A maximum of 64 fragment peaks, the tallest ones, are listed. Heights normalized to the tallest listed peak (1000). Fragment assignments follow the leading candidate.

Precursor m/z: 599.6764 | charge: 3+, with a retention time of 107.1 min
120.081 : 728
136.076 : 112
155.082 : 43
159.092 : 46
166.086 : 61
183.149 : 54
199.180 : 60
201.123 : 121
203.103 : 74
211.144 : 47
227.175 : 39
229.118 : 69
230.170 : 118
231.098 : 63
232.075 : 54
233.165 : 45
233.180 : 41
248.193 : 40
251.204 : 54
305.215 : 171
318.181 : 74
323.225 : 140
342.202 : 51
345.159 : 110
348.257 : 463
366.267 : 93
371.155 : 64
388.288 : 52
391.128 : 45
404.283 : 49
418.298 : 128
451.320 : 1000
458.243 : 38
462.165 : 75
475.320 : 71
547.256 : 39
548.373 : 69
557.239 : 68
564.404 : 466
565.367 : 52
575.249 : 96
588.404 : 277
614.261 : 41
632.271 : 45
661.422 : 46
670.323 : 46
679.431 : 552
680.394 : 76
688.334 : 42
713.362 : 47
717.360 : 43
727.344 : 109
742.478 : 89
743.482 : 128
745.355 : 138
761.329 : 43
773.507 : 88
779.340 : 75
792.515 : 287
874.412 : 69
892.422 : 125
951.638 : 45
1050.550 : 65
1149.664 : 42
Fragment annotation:
ion	m/z
y1	451.320
y2	564.404
y3	679.431
y4	792.515
b2	231.098
b3	391.128
b4	462.165
b5	575.249
b6	688.334
b7	745.355
b8	892.422
y3-H2O	661.422
b5-H2O	557.239
b6-H2O	670.323
b7-H2O	727.344
b8-H2O	874.412
a2	203.103
a5	547.256
a7	717.360
internal-LL-CO	199.180
internal-LD-CO	201.123
internal-LL	227.175
internal-LD	229.118
internal-C[Carbamidomethyl]A	232.075
internal-LGF	318.181
internal-ILD	342.202
internal-C[Carbamidomethyl]AL	345.159
internal-C[Carbamidomethyl]ALL	458.243
imm. F	120.081
whole tag	305.215
Possible peptides:
#1 TEC[Carbamidomethyl]ALLGFILDLK[TMTpro] (toss-up)
#2 TEC[Carbamidomethyl]ALLGFLLDLK[TMTpro] (toss-up)
I/L variants: identical fragment masses.
Precursor neutral mass: 1796.007 Da

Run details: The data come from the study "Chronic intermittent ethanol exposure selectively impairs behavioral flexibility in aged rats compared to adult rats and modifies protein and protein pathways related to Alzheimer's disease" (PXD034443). The biological material was derived from Rattus norvegicus. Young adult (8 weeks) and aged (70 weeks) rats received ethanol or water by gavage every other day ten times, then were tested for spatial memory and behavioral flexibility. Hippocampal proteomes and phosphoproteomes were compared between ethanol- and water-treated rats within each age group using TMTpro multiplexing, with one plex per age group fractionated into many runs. Recorded for this sample: material: hippocampus; time: young adult (8 weeks old at start); tmt mix: ethanol gavage and water gavage rats; fraction: 8. Peptides were produced with trypsin as the protease. The data come from Q Exactive HF.